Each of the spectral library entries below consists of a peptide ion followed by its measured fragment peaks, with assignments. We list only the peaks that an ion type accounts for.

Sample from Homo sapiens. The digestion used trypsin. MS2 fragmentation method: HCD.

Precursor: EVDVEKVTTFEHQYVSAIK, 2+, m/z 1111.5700
1. {101.071, 9} (Q immonium)
2. {110.072, 45} (H immonium)
3. {120.081, 26} (F immonium)
4. {129.102, 100} (y1-H2O)
5. {130.086, 17} (y1-NH3)
6. {136.076, 36} (Y immonium)
7. {147.113, 33} (y1)
8. {187.108, 30} (VS internal)
9. {201.123, 31} (a2)
10. {211.108, 23} (b2-H2O)
11. {215.102, 20} (VD internal)
12. {229.116, 15} (b2)
13. {240.134, 42} (EK-H2O internal)
14. {258.145, 20} (EK internal)
15. {326.136, 54} (b3-H2O)
16. {344.145, 59} (b3)
17. {418.266, 31} (y4)
18. {425.200, 13} (b4-H2O)
19. {572.252, 8} (b5)
20. {680.391, 9} (y6)
21. {707.845, 9} (b12++)
22. {771.871, 20} (b13++)
23. {781.402, 23} (b7-H2O)
24. {799.411, 20} (b7)
25. {945.514, 18} (y8)
26. {1074.549, 8} (y9)
27. {1423.704, 25} (y12)
Assignment confidence: high

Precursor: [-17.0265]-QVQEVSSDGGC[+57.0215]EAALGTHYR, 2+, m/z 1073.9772
1. {101.072, 21} (Q immonium)
2. {102.055, 11} (E immonium)
3. {110.072, 13} (H immonium)
4. {136.076, 16} (Y immonium)
5. {175.119, 48} (y1)
6. {183.113, 13} (a2)
7. {230.078, 19} (DGG internal)
8. {258.109, 63} (QE internal)
9. {338.183, 19} (y2)
10. {339.166, 89} (b3)
11. {468.209, 100} (b4)
12. {475.242, 19} (y3)
13. {567.276, 22} (b5)
14. {633.312, 45} (y5)
15. {654.311, 13} (b6)
16. {746.397, 22} (y6)
17. {790.847, 12} (y15++)
18. {817.435, 23} (y7)
19. {888.472, 18} (y8)
20. {1017.517, 11} (y9)
21. {1177.550, 13} (y10)
22. {1291.587, 37} (y12)
23. {1406.610, 18} (y13)
24. {1493.640, 28} (y14)
25. {1580.684, 64} (y15)
Assignment confidence: high

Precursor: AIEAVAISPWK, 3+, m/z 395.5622
1. {129.103, 25} (y1-H2O)
2. {130.087, 21} (y1-NH3)
3. {147.113, 33} (y1)
4. {157.098, 23} (SP-CO internal)
5. {157.134, 100} (a2)
6. {159.092, 40} (W immonium)
7. {173.093, 8} (EA-CO internal)
8. {185.093, 9} (SP internal)
9. {185.129, 45} (b2)
10. {201.088, 20} (EA internal)
11. {215.627, 17} (y3++)
12. {242.151, 7} (AVA internal)
13. {243.135, 6} (IE internal)
14. {256.145, 33} (PW-CO internal)
15. {282.145, 19} (EAV-H2O internal)
16. {284.141, 39} (PW internal)
17. {300.156, 14} (EAV internal)
18. {314.172, 45} (b3)
19. {316.167, 7} (y2-NH3)
20. {333.193, 36} (y2)
21. {385.209, 42} (b4)
22. {412.236, 6} (y3-H2O)
23. {430.246, 82} (y3)
24. {484.279, 7} (b5)
25. {499.271, 6} (y4-H2O)
26. {517.279, 77} (y4)
27. {555.315, 16} (b6)
28. {630.362, 14} (y5)
29. {701.396, 16} (y6)
Assignment confidence: high

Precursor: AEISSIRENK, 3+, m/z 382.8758
1. {102.055, 26} (E immonium)
2. {129.102, 13} (y1-H2O)
3. {147.113, 17} (y1)
4. {173.092, 61} (a2)
5. {173.128, 11} (IS-CO internal)
6. {201.087, 35} (b2)
7. {201.123, 8} (IS internal)
8. {261.157, 7} (y2)
9. {373.711, 10} (y6++)
10. {417.227, 68} (y7++)
11. {473.769, 44} (y8++)
12. {538.291, 12} (y9++)
13. {659.382, 10} (y5)
14. {746.415, 28} (y6)
15. {815.434, 8} (y7-H2O)
16. {816.416, 11} (y7-NH3)
17. {833.447, 100} (y7)
Assignment confidence: high

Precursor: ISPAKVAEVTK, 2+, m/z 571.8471
1. {102.056, 20} (E immonium)
2. {129.103, 98} (y1-H2O)
3. {130.087, 53} (y1-NH3)
4. {141.103, 14} (PA-CO internal)
5. {147.113, 69} (y1)
6. {169.098, 5} (PA internal)
7. {173.129, 16} (a2)
8. {183.113, 16} (b2-H2O)
9. {185.093, 6} (SP internal)
10. {201.088, 5} (AE internal)
11. {201.124, 25} (b2)
12. {248.161, 7} (y2)
13. {249.160, 6} (b5++)
14. {280.167, 7} (b3-H2O)
15. {347.229, 6} (y3)
16. {471.786, 100} (y9++)
17. {515.306, 29} (y10++)
18. {547.313, 6} (y5)
19. {562.838, 8} (precursor-H2O++)
20. {646.377, 20} (y6)
21. {774.470, 18} (y7)
22. {942.559, 19} (y9)
Assignment confidence: high